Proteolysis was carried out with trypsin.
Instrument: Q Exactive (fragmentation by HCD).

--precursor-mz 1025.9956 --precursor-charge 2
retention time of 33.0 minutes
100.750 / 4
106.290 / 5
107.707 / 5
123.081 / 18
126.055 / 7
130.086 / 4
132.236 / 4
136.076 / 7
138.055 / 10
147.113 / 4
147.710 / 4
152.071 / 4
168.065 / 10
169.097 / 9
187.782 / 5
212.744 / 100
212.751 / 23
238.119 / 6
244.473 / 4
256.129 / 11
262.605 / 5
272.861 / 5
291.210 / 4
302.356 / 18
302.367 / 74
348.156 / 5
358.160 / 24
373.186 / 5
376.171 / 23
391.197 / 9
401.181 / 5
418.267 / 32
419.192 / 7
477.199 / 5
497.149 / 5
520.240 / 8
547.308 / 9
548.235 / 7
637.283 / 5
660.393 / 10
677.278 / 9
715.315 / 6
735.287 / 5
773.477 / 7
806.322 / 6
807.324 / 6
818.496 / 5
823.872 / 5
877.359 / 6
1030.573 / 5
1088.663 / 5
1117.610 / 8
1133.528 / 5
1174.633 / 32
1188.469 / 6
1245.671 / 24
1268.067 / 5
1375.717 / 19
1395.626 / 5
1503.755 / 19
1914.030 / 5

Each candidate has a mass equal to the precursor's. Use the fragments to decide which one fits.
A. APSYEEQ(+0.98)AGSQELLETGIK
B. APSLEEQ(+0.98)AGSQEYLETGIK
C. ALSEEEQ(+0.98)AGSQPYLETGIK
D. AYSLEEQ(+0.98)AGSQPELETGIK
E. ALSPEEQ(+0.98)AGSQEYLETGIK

APSYEEQ(+0.98)AGSQELLETGIK, option A. In terms of matched b and y ions, the counts are 17 for A, 6 for B, 4 for C, 4 for D and 4 for E.

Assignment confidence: very strong
Fragment ions: y1-NH3 (130.086); imm. Y (136.076); y1 (147.113); b2 (169.097); b3-H2O (238.119); b3 (256.129); internal PSY (348.156); a4 (391.197); b4-H2O (401.181); y4 (418.267); b4 (419.192); internal PSYE (477.199); a5 (520.240); y5 (547.308); b5 (548.235); y6 (660.393); b6 (677.278); internal PSYEEQ(+0.98) (735.287); y7 (773.477); b7 (806.322); b7 isotope (807.324); b8 (877.359); y9 (1030.573); y10 (1117.610); y11 (1174.633); y12 (1245.671); y14 (1503.755)